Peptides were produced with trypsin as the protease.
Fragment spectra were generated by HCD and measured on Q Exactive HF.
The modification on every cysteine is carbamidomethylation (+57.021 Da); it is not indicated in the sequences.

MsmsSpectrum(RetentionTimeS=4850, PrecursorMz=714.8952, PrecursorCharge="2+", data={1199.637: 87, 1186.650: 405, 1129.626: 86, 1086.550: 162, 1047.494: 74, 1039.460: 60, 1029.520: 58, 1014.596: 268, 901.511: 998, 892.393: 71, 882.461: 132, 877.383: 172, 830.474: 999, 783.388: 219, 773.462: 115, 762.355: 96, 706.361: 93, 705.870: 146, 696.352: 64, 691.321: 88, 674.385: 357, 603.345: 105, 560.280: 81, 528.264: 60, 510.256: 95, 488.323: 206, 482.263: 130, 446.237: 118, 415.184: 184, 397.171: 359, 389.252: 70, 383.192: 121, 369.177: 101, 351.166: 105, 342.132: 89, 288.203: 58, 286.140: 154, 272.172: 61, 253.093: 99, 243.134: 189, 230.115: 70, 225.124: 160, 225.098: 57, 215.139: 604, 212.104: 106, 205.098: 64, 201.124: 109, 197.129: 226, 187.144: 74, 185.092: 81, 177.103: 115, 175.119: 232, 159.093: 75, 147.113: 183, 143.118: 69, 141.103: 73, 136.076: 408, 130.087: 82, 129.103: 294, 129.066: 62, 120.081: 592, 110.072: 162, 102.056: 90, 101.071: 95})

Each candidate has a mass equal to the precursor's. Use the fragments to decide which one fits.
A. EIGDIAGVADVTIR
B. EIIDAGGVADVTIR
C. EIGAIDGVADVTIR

Candidate A, EIGDIAGVADVTIR.

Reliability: almost certain, 99%
Fragment ions: 101.071 [internal AG-CO], 102.056 [a1+], 129.066 [internal AG], 175.119 [y1+], 201.124 [internal VT], 215.139 [a2+], 225.124 [b2-H2O+], 243.134 [b2+], 286.140 [internal IGD], 288.203 [y2+], 389.252 [y3+], 397.171 [b4-H2O+], 415.184 [b4+], 488.323 [y4+], 510.256 [b5-H2O+], 528.264 [b5+], 603.345 [y5+], 674.385 [y6+], 773.462 [y7+], 830.474 [y8+], 901.511 [y9+], 1014.596 [y10+], 1129.626 [y11+], 1186.650 [y12+]